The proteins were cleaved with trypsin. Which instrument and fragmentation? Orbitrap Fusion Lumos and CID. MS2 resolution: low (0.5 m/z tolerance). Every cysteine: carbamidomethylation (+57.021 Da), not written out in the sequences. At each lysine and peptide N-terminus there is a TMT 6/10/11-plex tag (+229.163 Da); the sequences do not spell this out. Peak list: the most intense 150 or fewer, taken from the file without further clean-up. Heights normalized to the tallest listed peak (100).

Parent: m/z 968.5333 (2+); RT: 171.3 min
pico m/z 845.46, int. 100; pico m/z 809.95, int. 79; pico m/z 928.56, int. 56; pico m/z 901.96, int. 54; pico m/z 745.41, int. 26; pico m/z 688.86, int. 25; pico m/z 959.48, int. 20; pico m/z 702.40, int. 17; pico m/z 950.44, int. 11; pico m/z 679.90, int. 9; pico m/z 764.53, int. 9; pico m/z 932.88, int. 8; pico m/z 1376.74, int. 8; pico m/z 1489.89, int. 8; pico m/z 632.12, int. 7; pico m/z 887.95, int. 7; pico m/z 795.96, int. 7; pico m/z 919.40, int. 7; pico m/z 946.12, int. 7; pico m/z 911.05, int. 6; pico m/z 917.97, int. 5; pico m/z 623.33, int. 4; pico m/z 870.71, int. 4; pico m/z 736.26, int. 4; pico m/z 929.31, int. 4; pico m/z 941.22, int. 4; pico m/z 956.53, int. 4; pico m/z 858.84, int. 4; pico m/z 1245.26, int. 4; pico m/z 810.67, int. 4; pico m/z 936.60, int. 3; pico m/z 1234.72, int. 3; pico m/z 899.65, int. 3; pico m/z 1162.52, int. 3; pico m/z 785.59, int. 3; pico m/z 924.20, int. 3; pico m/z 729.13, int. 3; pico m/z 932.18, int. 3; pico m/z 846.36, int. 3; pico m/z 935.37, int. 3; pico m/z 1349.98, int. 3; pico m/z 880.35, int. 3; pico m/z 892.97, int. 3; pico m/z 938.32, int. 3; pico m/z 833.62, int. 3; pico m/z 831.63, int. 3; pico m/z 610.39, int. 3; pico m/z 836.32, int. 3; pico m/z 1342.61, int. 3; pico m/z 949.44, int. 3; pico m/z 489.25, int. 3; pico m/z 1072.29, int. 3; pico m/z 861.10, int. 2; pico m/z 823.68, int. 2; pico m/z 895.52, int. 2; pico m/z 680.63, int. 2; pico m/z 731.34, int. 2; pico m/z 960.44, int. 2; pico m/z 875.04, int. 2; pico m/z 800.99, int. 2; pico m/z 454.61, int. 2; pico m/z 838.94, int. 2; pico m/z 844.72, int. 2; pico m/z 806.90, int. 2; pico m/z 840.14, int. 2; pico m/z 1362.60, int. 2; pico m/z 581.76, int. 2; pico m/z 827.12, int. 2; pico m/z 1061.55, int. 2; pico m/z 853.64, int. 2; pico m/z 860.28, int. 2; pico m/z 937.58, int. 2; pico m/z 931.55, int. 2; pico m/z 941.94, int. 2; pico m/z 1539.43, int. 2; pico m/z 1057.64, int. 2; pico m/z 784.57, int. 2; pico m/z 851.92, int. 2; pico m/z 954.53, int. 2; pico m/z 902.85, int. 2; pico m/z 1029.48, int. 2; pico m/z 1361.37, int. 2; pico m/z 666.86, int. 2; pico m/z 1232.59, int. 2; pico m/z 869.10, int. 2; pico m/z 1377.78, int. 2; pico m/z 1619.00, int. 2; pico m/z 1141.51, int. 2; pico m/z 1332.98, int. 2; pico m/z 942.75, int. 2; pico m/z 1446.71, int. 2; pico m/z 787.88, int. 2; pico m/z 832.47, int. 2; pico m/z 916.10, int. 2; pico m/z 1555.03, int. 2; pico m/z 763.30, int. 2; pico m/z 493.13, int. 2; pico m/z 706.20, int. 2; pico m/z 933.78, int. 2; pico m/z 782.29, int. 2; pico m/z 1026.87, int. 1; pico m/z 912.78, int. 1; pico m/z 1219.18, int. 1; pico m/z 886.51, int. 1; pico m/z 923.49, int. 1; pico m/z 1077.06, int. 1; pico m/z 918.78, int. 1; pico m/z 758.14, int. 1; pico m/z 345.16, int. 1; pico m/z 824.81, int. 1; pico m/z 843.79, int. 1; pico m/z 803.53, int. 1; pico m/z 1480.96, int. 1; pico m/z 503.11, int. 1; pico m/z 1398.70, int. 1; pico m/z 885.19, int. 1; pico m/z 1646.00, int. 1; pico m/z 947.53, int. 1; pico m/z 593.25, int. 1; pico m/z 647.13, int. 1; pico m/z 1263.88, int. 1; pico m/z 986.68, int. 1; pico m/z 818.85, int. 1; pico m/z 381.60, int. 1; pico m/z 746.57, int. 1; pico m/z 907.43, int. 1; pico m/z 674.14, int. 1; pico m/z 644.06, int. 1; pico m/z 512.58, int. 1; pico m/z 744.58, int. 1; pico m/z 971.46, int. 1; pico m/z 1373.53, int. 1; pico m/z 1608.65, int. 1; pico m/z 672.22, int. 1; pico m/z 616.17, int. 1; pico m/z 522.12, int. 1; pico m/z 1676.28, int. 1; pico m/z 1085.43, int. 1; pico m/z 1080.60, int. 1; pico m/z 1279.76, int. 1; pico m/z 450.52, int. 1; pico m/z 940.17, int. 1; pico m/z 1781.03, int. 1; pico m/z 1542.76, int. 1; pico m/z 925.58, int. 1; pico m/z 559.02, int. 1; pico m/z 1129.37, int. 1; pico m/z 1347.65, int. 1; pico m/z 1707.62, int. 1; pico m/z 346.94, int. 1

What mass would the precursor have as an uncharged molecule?
1935.052 Da, where the mass equals 2 times (m/z − 1.00728).

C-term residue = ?
Aspartate (D)

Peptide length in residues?
15 residues in total.

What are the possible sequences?
KDGSASGTTLLEALD
Confidence: 99%
Lower-ranked matches: none close

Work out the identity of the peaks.
y13 1234.72 | b2 702.40 | b7 1061.55 | b8 1162.52 | b10 1376.74 | b10²⁺ 688.86 | b11 1489.89 | b11²⁺ 745.41 | b12²⁺ 809.95 | b13²⁺ 845.46 | b14²⁺ 901.96 | b5-H2O 899.65 | b10-H2O²⁺ 679.90 | precursor-H2O²⁺ 959.48 | b10 M+1 1377.78

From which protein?
Elongation factor 1-alpha 1 (Eef1a1, P62630), residues 219 to 233; it is shared, with other genes numbering 3.

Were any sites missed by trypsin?
1 found, after K1.

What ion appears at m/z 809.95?
Ion: b12²⁺. m/z: 809.95. Corresponds to the first 12 residues (KDGSASGTTLLE), charge 2+.

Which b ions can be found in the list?
b2, b7, b8, b10, b11, b12, b13 and b14.